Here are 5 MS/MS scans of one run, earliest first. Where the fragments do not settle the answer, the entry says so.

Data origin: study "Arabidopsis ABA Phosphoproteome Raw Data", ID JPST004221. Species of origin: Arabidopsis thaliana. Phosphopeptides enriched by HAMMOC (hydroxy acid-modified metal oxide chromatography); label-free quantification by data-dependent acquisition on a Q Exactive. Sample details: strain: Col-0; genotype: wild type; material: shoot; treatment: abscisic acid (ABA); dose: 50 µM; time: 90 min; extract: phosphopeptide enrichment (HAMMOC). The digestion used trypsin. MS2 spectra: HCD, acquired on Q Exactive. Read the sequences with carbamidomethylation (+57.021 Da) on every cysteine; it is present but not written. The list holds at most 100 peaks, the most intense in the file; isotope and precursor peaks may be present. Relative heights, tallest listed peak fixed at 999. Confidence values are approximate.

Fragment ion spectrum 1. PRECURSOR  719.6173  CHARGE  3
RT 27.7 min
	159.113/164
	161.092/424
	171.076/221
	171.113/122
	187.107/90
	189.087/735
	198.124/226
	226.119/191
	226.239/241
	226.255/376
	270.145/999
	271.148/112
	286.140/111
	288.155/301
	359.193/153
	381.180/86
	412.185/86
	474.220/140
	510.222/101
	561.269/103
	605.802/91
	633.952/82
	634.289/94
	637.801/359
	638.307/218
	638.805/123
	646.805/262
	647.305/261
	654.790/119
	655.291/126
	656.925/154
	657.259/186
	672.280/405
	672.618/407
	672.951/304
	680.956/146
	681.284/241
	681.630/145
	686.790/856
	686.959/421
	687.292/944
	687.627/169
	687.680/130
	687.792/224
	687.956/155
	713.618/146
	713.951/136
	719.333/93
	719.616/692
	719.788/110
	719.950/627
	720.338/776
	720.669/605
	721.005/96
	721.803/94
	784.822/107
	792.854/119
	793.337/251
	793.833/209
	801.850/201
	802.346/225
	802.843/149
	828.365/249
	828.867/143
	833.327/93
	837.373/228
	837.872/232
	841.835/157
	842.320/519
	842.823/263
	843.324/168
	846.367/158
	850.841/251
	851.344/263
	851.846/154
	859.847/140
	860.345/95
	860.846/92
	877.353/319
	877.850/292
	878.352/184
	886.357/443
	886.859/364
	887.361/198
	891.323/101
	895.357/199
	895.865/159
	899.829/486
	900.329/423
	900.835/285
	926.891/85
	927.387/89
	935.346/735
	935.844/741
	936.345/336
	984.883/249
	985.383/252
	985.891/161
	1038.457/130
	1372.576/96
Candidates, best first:
1) TSVADGSS[Phospho]PPHS[Phospho]HNIEM[Oxidation]SK, 65%
2) TSVADGS[Phospho]SPPHS[Phospho]HNIEM[Oxidation]SK, 35%
The fragments leave the site open.
Ions assigned, taking the likeliest candidate:
381.18 y_3
510.22 y_4
1372.58 y_11
686.79 y_11^2
842.32 y_14^2
899.83 y_15^2
935.35 y_16^2
984.88 y_17^2
656.93 y_17^3
189.09 b_2
288.16 b_3
359.19 b_4
474.22 b_5
637.80 y_11-98^2
654.79 y_11-64^2
850.84 y_15-98^2
891.32 y_15-17^2
886.36 y_16-98^2
171.08 b_2-18
270.15 b_3-18
687.29 b_8-98
161.09 a_2
686.96 precursor-98^3
713.62 precursor-18^3
719.62 precursor^3
159.11 int(SV-28)
171.11 int(VA)
187.11 int(SV)
286.14 int(VAD)
271.15 b_3-18 13C
638.31 y_11-98^2 13C
638.81 y_11-98^2 13C2
655.29 y_11-64^2 13C
657.26 y_17^3 13C
713.95 precursor-18^3 13C
719.95 precursor^3 13C
842.82 y_14^2 13C
843.32 y_14^2 13C2
851.34 y_15-98^2 13C
851.85 y_15-98^2 13C2
886.86 y_16-98^2 13C
887.36 y_16-98^2 13C2
900.33 y_15^2 13C
900.84 y_15^2 13C2
935.84 y_16^2 13C
936.35 y_16^2 13C2
985.38 y_17^2 13C
985.89 y_17^2 13C2

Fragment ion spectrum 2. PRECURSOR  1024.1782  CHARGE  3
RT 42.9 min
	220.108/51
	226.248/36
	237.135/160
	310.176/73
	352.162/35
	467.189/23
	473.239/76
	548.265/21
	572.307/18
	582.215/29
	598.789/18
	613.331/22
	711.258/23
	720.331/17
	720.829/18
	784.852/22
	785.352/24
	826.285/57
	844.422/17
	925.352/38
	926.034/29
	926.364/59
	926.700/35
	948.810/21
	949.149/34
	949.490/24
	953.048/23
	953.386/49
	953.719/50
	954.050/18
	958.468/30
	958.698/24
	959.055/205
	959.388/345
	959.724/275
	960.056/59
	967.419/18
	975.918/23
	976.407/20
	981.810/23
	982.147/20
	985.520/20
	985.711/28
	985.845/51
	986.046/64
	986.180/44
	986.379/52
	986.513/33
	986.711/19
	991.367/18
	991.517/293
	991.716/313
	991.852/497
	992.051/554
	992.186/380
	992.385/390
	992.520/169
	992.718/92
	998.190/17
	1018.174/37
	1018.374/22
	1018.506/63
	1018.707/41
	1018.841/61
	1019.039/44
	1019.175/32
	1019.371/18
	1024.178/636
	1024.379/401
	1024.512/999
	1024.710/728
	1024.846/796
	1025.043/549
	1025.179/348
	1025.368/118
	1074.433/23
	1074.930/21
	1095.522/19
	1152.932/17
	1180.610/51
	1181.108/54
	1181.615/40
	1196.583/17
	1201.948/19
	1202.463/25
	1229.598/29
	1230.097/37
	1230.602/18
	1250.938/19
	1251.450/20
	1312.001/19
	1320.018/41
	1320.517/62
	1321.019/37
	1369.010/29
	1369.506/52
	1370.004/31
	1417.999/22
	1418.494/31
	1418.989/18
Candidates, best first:
1) KVQEQPHVEQESAFSTRPSPARPVS[Phospho]AK, 25%
2) KVQEQPHVEQESAFSTRPS[Phospho]PARPVSAK, 15%
3) KVQEQPHVEQESAFS[Phospho]TRPSPARPVSAK, 10%
4) KVQEQPHVEQES[Phospho]AFSTRPSPARPVSAK, 5%
The fragments leave the site open.
Ions assigned, taking the likeliest candidate:
1229.60 y_22^2
613.33 b_5
467.19 y_4-17
720.33 y_6-17
1180.61 y_22-98^2
991.52 precursor-98^3
1018.17 precursor-18^3
1024.18 precursor^3
991.85 precursor-98^3 13C
992.19 precursor-98^3 13C2
992.52 precursor-98^3 13C3
1018.51 precursor-18^3 13C
1018.84 precursor-18^3 13C2
1019.18 precursor-18^3 13C3
1024.51 precursor^3 13C
1024.85 precursor^3 13C2
1025.18 precursor^3 13C3
1181.11 y_22-98^2 13C
1181.62 y_22-98^2 13C2
1230.10 y_22^2 13C
1230.60 y_22^2 13C2

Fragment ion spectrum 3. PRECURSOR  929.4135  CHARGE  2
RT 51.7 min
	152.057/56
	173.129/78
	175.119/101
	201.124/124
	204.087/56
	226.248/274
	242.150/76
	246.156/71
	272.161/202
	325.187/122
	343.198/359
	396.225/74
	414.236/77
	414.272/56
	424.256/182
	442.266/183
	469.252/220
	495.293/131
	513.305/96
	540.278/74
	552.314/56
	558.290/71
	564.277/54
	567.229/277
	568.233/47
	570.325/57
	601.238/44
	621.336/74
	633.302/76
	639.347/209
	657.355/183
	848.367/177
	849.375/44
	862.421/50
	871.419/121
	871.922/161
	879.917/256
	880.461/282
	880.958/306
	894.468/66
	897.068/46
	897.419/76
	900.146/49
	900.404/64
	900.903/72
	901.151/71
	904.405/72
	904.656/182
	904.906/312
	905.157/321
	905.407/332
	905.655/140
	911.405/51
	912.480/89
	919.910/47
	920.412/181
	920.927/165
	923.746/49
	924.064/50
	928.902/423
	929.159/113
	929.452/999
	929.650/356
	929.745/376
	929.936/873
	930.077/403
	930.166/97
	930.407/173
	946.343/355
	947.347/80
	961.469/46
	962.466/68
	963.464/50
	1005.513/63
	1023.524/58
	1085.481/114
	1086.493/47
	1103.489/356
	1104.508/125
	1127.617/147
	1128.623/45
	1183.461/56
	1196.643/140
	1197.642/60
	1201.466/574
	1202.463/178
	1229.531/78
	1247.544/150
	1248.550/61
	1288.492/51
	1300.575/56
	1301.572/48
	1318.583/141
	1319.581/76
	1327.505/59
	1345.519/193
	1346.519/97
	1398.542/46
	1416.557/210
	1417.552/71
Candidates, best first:
1) TVAAVAGSPGTPTT[Phospho]PGS[Phospho]AR, 95%
Modifications: phosphorylation on T14 and phosphorylation on S17
Chemical formula: C71H122N22O32P2
Mass error: +2.9 ppm
Bond coverage: 11 of 18
Ions assigned:
175.12 y_1
246.16 y_2
567.23 y_5
946.34 y_8
1201.47 y_11
601.24 y_11^2
1288.49 y_12
1345.52 y_13
1416.56 y_14
201.12 b_2
272.16 b_3
343.20 b_4
442.27 b_5
513.31 b_6
570.33 b_7
657.36 b_8
912.48 b_11
469.25 y_5-98
848.37 y_8-98
1103.49 y_11-98
1183.46 y_11-18
1247.54 y_13-98
1327.51 y_13-18
1318.58 y_14-98
1398.54 y_14-18
325.19 b_4-18
424.26 b_5-18
495.29 b_6-18
552.31 b_7-18
639.35 b_8-18
894.47 b_11-18
173.13 a_2
414.27 a_5
920.41 precursor-18^2
242.15 int(VAA)
568.23 y_5 13C
849.38 y_8-98 13C
947.35 y_8 13C
1202.46 y_11 13C
1248.55 y_13-98 13C
1319.58 y_14-98 13C
1346.52 y_13 13C
1417.55 y_14 13C

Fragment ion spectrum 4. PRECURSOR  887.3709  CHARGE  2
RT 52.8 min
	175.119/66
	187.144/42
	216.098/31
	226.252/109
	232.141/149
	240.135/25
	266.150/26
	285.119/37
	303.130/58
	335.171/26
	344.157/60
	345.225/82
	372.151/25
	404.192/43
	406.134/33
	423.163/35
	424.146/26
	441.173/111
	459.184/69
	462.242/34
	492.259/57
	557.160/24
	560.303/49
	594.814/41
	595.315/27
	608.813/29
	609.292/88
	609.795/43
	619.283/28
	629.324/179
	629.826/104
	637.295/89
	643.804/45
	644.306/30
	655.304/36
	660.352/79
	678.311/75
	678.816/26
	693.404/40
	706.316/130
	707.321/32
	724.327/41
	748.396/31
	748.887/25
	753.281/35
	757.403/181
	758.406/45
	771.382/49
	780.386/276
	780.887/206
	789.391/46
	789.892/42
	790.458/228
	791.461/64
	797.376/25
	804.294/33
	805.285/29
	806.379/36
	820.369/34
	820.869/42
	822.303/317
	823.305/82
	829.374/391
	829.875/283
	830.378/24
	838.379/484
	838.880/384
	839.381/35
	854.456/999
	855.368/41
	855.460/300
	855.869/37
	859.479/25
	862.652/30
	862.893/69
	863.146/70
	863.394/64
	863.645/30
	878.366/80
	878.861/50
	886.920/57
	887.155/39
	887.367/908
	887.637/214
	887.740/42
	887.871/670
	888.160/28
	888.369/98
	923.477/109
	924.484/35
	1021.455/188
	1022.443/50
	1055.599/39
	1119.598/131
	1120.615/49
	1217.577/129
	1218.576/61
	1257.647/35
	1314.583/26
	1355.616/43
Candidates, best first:
1) TGGSSS[Phospho]PVS[Phospho]PPPAM[Oxidation]IGR, 95%
Modifications: phosphorylation on S6, phosphorylation on S9 and oxidation on M14
Chemical formula: C67H114N20O30P2S
Mass error: +3.8 ppm
Bond coverage: 11 of 16
Ions assigned:
175.12 y_1
232.14 y_2
345.23 y_3
492.26 y_4
660.35 y_6
757.40 y_7
854.46 y_8
1021.46 y_9
1217.58 y_11
609.29 y_11^2
216.10 b_3
303.13 b_4
557.16 b_6
753.28 b_8
693.40 y_7-64
790.46 y_8-64
923.48 y_9-98
462.24 y_9-98^2
1119.60 y_11-98
560.30 y_11-98^2
643.80 y_12-98^2
285.12 b_4-18
372.15 b_5-18
459.18 b_6-98
655.30 b_8-98
822.30 b_9-98
838.38 precursor-98^2
855.37 precursor-64^2
878.37 precursor-18^2
887.37 precursor^2
266.15 int(PPA)
609.80 y_11^2 13C
644.31 y_12-98^2 13C
758.41 y_7 13C
791.46 y_8-64 13C
823.31 b_9-98 13C
838.88 precursor-98^2 13C
839.38 precursor-98^2 13C2
855.46 y_8 13C
855.87 precursor-64^2 13C
878.86 precursor-18^2 13C
887.87 precursor^2 13C
888.37 precursor^2 13C2
924.48 y_9-98 13C
1218.58 y_11 13C

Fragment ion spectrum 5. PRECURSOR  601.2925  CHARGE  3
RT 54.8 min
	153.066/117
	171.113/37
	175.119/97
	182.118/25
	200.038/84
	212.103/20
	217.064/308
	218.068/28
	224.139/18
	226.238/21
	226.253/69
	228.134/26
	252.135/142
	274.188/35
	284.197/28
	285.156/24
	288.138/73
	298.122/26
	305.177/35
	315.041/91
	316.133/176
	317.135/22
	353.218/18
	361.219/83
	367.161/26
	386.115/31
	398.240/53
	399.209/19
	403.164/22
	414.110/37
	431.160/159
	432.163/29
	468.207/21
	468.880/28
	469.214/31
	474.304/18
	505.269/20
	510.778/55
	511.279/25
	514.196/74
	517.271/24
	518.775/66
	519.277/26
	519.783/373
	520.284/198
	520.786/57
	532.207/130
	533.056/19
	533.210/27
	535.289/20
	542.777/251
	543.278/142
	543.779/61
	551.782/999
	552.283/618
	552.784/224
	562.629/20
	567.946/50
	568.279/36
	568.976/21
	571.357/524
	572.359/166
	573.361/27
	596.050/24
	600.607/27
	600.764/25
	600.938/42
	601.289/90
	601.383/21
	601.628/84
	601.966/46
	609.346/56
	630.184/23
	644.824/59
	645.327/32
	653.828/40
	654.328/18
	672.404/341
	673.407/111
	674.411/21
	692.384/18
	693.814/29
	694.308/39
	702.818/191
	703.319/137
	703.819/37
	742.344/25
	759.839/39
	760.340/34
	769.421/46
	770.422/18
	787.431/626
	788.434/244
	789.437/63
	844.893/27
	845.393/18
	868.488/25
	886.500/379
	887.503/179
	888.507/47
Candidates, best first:
1) LGLNPNSGTGTT[Phospho]PLHSR, 85%
Modifications: phosphorylation on T12
Chemical formula: C72H121N24O28P
Mass error: +2.0 ppm
Bond coverage: 7 of 16
Ions assigned:
175.12 y_1
399.21 y_3
305.18 y_5^2
702.82 y_13^2
759.84 y_14^2
844.89 y_16^2
171.11 b_2
284.20 b_3
398.24 b_4
692.38 y_6-98
653.83 y_13-98^2
693.81 y_13-18^2
694.31 y_13-17^2
601.29 precursor^3
601.63 precursor^3 13C
601.97 precursor^3 13C2
654.33 y_13-98^2 13C
703.32 y_13^2 13C
703.82 y_13^2 13C2
760.34 y_14^2 13C
845.39 y_16^2 13C